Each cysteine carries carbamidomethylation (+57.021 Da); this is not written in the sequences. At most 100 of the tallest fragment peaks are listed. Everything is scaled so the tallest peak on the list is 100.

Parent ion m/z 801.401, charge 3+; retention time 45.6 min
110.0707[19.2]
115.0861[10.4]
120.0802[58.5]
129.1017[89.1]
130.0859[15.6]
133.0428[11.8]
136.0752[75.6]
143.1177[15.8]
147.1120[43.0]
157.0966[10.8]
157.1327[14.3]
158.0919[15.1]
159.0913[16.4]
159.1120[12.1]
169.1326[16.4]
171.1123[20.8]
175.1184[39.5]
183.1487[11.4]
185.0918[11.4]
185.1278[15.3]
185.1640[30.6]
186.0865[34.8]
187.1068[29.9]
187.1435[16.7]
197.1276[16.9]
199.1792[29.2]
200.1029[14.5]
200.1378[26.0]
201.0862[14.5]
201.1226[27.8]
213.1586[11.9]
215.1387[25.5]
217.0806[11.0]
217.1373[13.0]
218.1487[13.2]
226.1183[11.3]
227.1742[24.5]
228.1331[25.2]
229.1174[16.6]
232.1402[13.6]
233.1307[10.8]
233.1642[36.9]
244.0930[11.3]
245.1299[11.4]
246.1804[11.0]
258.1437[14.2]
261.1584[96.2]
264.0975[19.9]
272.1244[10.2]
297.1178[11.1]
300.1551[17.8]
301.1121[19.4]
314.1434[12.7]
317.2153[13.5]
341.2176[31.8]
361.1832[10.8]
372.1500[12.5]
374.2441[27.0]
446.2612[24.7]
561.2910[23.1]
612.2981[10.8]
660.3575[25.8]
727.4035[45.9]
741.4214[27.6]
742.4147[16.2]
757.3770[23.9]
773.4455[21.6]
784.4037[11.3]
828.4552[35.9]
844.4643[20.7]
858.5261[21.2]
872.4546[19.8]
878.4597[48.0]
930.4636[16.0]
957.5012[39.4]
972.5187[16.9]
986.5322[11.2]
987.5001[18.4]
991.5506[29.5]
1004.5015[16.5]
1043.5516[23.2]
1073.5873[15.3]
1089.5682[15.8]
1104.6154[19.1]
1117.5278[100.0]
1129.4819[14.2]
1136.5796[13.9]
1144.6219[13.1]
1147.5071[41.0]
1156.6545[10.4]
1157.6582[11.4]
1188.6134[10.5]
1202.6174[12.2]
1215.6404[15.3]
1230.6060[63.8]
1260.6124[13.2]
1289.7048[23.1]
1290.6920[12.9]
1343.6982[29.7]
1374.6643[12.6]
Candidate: ANDAAGDGTTTATVLAQAIVN[Deamidated]EGLK
Match confidence: 99%
Modified residues: deamidation on N21
Molecular formula: C100H168N28O40
Calculated monoisotopic mass: 2401.1973 Da
Matched intensity: 20%
Bonds covered: 13 of 24
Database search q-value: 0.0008
Labelled peaks: 129.1017 -> y_1-H2O; 147.1120 -> y_1; 1147.5071 -> b_13; 186.0865 -> b_2; 660.3575 -> y_6; 446.2612 -> y_4; 561.2910 -> y_5; 773.4455 -> y_7; 844.4643 -> y_8; 301.1121 -> b_3; 972.5187 -> y_9; 130.0859 -> y_1-NH3; 158.0919 -> a_2; 1129.4819 -> b_13-H2O; 317.2153 -> y_3; 372.1500 -> b_4; 159.1120 -> y_3^2; 1157.6582 -> y_11+i; 1156.6545 -> y_11

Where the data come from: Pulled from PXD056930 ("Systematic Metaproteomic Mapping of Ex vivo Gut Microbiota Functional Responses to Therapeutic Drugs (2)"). Sample details: organism: human gut metagenome; material: feces (ex vivo cultured gut microbiota). The protease used was trypsin. Mass spectrometer Orbitrap Exploris 480, fragmentation HCD.